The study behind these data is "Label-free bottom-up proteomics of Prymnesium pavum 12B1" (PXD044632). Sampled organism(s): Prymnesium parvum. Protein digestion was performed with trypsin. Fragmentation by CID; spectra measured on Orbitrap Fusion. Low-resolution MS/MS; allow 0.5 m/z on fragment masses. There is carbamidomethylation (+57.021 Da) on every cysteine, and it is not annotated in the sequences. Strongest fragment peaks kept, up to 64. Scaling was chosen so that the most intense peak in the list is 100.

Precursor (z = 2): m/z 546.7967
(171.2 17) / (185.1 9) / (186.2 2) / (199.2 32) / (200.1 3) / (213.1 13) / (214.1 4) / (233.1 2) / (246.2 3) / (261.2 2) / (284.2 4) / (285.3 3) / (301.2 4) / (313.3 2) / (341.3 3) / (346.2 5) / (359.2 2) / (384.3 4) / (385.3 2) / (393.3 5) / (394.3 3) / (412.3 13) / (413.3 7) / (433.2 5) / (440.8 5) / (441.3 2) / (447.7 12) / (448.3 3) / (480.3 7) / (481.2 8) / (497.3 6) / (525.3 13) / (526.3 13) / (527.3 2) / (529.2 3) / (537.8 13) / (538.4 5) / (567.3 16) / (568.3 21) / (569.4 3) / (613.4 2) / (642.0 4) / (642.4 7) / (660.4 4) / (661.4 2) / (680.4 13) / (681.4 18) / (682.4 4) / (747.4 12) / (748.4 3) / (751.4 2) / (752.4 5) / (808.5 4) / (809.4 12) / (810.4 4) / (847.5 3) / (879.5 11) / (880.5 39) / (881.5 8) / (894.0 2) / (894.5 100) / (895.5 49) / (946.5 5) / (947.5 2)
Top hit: VVFSDADLVK (confident, 99%)
Modified residues: none; Formula: C50H81N11O16; Calculated mass: 1091.5863 Da; Precursor mass error: -6.8 ppm; Bonds covered: 7 of 9; Protein match: Carbamoyl-phosphate synthase (glutamine-hydrolyzing) (AB1Y20_015083, A0AB34JXG6); Residues: 1184-1193; Taxon: Prymnesium parvum; Measured neutral mass: 1091.579 Da; Order taken from the database: D5-D7
Peaks accounted for:
(171.2 17) <a2> / (185.1 9) <unassigned> / (186.2 2) <unassigned> / (199.2 32) <b2> / (200.1 3) <unassigned> / (213.1 13) <unassigned> / (214.1 4) <unassigned> / (233.1 2) <unassigned> / (246.2 3) <y2> / (261.2 2) <unassigned> / (284.2 4) <unassigned> / (285.3 3) <unassigned> / (301.2 4) <unassigned> / (313.3 2) <unassigned> / (341.3 3) <y3-H2O> / (346.2 5) <b3> / (359.2 2) <y3> / (384.3 4) <unassigned> / (385.3 2) <unassigned> / (393.3 5) <unassigned> / (394.3 3) <unassigned> / (412.3 13) <unassigned> / (413.3 7) <unassigned> / (433.2 5) <b4> / (440.8 5) <unassigned> / (441.3 2) <unassigned> / (447.7 12) <y8++> / (448.3 3) <unassigned> / (480.3 7) <unassigned> / (481.2 8) <unassigned> / (497.3 6) <y9++> / (525.3 13) <unassigned> / (526.3 13) <unassigned> / (527.3 2) <unassigned> / (529.2 3) <unassigned> / (537.8 13) <parent-H2O++> / (538.4 5) <unassigned> / (567.3 16) <unassigned> / (568.3 21) <unassigned> / (569.4 3) <unassigned> / (613.4 2) <unassigned> / (642.0 4) <unassigned> / (642.4 7) <y6-H2O> / (660.4 4) <y6> / (661.4 2) <y6 iso1> / (680.4 13) <unassigned> / (681.4 18) <unassigned> / (682.4 4) <unassigned> / (747.4 12) <y7> / (748.4 3) <y7 iso1> / (751.4 2) <unassigned> / (752.4 5) <unassigned> / (808.5 4) <unassigned> / (809.4 12) <unassigned> / (810.4 4) <unassigned> / (847.5 3) <b8> / (879.5 11) <unassigned> / (880.5 39) <unassigned> / (881.5 8) <unassigned> / (894.0 2) <unassigned> / (894.5 100) <y8> / (895.5 49) <y8 iso1> / (946.5 5) <b9> / (947.5 2) <b9 iso1>